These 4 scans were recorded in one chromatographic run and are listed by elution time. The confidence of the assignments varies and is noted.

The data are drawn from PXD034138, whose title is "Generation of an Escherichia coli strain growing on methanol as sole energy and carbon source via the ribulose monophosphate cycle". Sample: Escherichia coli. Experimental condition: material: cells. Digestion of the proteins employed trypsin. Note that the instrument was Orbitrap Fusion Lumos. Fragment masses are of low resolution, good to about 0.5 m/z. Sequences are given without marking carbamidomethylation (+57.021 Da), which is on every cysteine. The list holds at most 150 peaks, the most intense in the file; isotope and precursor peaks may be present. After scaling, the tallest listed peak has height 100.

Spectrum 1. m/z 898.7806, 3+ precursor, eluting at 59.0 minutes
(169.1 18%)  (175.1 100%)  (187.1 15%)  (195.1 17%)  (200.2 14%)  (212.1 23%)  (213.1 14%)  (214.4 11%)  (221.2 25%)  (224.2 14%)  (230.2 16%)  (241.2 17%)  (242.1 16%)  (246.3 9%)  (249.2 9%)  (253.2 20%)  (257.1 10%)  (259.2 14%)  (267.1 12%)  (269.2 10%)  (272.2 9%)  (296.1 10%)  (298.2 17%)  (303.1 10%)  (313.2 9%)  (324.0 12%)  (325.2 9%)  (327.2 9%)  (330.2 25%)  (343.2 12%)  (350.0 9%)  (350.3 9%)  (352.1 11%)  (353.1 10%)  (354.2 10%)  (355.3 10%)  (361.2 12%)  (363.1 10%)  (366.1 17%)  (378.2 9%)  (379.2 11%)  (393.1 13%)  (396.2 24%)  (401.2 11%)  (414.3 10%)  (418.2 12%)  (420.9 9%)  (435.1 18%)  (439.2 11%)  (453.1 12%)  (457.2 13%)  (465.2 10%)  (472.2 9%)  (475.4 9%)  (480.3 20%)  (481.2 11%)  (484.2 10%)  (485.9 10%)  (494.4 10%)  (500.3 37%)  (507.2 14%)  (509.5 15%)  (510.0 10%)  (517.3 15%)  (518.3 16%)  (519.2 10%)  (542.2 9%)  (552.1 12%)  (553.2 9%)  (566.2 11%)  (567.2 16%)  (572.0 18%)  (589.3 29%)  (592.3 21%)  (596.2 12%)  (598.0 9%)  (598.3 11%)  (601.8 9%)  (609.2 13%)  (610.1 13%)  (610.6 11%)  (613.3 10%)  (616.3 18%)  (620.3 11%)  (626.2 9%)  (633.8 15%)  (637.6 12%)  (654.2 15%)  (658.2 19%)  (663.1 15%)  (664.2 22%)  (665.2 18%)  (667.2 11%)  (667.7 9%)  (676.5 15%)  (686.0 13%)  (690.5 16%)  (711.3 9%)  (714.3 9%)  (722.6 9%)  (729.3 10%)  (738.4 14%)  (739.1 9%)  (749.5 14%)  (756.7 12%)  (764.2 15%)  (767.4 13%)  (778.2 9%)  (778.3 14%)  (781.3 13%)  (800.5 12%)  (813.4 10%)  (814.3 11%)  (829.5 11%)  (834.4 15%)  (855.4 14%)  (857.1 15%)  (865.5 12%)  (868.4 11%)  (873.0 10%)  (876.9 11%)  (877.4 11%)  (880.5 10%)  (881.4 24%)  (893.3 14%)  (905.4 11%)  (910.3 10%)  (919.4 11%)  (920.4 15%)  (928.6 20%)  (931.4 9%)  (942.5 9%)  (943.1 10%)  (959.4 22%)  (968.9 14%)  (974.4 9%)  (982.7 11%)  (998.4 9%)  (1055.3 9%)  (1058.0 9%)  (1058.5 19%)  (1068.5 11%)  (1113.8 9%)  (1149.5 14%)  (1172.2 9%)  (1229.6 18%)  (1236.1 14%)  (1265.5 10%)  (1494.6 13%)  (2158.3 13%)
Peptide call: KLEEHGM[+15.9949]TQLGENHDITLDVSRR
Posterior probability: 90%
Molecular formula: C111H184N36O40S | Share of listed intensity explained: 15% | Bonds covered: 7 of 22
Fragment ions: 175.1 -> y1, 224.2 -> b2-H2O, 313.2 -> y2-H2O, 343.2 -> a3, 401.2 -> y3-NH3, 418.2 -> y3, 500.3 -> b4, 517.3 -> y4, 592.3 -> b10^2+, 756.7 -> y13^2+, 829.5 -> y7-NH3, 876.9 -> y15^2+, 942.5 -> b8, 959.4 -> y8

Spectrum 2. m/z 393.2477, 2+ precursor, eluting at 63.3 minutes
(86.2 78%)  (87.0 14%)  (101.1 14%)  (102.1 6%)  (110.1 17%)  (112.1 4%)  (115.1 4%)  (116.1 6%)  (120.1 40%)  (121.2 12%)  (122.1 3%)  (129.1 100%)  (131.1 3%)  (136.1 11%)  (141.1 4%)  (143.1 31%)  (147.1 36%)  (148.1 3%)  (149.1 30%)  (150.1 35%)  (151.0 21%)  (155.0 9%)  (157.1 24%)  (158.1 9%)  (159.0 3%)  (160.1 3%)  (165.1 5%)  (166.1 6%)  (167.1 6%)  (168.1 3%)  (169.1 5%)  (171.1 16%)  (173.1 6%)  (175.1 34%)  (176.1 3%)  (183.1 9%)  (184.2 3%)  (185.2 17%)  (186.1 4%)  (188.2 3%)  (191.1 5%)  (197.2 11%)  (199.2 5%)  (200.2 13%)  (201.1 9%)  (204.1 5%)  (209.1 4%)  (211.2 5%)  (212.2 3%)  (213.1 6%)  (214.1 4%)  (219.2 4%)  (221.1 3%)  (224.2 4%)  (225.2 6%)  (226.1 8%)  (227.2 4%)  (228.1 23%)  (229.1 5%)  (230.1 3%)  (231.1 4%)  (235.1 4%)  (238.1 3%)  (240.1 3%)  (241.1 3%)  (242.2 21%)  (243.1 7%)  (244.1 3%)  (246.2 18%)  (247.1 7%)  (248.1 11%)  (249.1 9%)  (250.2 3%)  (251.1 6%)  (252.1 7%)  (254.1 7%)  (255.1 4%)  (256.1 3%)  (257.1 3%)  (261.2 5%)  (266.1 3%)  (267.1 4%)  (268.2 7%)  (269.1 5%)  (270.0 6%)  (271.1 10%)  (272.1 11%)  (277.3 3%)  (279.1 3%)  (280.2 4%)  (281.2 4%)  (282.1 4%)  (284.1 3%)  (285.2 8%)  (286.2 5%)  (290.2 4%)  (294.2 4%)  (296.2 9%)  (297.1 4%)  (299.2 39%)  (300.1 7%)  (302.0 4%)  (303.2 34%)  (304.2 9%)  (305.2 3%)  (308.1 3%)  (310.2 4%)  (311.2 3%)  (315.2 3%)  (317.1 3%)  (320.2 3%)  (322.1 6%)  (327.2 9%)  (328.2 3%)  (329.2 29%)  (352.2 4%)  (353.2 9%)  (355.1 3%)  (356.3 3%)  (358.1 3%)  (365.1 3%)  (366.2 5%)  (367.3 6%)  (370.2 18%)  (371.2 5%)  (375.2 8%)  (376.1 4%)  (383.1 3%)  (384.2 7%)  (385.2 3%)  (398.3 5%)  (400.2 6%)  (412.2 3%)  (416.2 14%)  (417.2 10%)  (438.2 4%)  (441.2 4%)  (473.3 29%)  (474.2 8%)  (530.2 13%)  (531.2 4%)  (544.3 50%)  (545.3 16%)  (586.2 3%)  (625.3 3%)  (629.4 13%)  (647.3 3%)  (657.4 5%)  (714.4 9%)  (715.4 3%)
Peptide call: QLIGQVK
Posterior probability: 70%
Fragment ions: 86.2 -> imm(L/I), 101.1 -> a1, 129.1 -> y1-H2O, 147.1 -> y1, 224.2 -> b2-H2O, 228.1 -> y2-H2O, 242.2 -> b2, 246.2 -> y2, 327.2 -> a3, 329.2 -> y6^2+, 412.2 -> b4, 544.3 -> y5, 545.3 -> y5 isotope, 657.4 -> y6

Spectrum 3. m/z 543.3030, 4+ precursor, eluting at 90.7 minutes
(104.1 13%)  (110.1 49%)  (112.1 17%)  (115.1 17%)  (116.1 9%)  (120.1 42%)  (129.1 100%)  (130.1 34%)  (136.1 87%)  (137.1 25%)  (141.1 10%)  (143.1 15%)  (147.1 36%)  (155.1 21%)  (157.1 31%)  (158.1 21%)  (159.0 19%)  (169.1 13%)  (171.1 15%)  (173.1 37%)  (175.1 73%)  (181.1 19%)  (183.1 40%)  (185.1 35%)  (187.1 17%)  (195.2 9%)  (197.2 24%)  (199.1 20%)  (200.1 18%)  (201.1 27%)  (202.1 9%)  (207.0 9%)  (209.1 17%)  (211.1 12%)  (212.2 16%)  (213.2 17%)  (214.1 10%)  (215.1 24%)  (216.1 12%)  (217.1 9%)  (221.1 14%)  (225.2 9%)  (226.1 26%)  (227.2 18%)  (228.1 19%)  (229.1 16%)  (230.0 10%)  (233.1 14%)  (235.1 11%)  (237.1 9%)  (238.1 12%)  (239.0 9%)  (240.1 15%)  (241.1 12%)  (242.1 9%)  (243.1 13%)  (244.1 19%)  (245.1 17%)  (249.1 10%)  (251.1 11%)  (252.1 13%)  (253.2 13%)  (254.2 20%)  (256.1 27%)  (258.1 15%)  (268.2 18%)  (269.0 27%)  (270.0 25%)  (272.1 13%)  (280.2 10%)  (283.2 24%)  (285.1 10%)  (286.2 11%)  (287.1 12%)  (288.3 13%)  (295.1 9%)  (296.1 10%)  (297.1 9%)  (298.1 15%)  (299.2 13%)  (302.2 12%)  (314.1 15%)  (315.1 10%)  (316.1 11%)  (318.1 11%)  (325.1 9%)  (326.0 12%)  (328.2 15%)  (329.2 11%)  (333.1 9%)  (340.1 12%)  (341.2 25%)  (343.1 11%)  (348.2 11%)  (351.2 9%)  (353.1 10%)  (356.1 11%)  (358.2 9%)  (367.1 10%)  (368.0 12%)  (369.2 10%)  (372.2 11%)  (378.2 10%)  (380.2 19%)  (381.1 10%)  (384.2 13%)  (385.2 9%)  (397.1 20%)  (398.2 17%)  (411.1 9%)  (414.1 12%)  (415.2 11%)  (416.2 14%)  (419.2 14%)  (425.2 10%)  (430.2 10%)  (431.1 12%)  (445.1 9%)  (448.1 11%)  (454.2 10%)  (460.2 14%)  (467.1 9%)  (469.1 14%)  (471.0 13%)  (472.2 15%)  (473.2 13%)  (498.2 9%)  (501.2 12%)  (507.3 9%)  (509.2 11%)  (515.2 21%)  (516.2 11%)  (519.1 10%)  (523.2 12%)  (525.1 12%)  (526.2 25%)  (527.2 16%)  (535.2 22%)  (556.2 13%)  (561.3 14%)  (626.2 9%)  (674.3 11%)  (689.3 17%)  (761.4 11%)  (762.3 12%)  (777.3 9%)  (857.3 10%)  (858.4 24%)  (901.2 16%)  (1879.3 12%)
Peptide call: EAILEAQSVKDKPSLIICR
Posterior probability: 98%
Molecular formula: C94H164N26O30S | Share of listed intensity explained: 14% | Bonds covered: 10 of 18
Fragment ions: 157.1 -> y1-H2O, 173.1 -> a2, 175.1 -> y1, 183.1 -> b2-H2O, 201.1 -> b2, 286.2 -> a3, 296.1 -> b3-H2O, 314.1 -> b3, 448.1 -> y3, 535.2 -> b10^2+, 556.2 -> b5, 561.3 -> y4, 674.3 -> y5, 761.4 -> y6, 858.4 -> y7

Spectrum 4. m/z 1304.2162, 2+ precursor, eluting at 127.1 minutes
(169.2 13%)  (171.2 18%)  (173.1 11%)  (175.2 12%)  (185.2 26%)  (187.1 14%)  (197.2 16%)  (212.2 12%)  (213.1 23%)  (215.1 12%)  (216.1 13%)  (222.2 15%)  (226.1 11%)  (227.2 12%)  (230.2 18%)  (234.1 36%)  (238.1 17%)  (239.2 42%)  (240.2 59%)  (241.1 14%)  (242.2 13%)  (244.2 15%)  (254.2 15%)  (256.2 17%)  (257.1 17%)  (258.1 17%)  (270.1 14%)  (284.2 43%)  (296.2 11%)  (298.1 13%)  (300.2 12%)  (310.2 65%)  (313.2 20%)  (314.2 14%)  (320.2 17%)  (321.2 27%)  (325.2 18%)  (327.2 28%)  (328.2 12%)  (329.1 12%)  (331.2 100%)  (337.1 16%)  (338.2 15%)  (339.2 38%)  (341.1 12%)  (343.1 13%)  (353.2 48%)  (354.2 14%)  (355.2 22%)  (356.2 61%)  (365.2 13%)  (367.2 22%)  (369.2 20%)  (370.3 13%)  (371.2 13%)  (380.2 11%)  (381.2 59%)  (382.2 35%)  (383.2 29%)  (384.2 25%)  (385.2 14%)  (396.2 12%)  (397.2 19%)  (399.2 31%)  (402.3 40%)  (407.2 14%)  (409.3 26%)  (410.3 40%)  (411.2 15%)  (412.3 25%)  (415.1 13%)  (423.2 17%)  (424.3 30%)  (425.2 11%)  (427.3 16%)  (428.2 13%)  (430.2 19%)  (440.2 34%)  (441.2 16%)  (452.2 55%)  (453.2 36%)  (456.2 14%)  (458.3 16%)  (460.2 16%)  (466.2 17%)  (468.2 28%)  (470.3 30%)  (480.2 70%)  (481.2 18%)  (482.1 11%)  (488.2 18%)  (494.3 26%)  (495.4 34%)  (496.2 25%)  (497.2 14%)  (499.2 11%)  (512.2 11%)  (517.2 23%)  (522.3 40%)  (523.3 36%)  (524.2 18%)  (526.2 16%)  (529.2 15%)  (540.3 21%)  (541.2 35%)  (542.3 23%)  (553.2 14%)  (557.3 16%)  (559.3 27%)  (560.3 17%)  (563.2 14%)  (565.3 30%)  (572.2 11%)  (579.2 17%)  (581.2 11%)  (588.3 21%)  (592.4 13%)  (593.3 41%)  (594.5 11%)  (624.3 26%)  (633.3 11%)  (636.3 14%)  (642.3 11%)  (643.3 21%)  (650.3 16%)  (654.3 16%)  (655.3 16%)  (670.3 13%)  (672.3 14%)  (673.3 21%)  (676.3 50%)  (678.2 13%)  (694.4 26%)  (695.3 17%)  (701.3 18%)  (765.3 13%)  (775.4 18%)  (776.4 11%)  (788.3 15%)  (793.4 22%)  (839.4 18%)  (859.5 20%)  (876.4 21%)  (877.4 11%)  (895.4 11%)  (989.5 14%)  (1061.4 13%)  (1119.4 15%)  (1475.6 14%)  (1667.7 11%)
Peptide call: QKVALPPDAVLTVTLSDASLADAPSK
Posterior probability: 99%
Molecular formula: C115H195N29O39 | Share of listed intensity explained: 22% | Bonds covered: 13 of 25
Fragment ions: 234.1 -> y2, 239.2 -> b2-H2O, 240.2 -> b2-NH3, 313.2 -> y3-H2O, 331.2 -> y3, 339.2 -> b3-NH3, 356.2 -> b3, 399.2 -> a4, 402.3 -> y4, 409.3 -> b4-H2O, 410.3 -> b4-NH3, 411.2 -> b4-NH3 isotope, 427.3 -> b4, 517.2 -> y5, 522.3 -> b5-H2O, 540.3 -> b5, 588.3 -> y6, 701.3 -> y7, 788.3 -> y8, 859.5 -> y9, 1061.4 -> y11, 1475.6 -> y15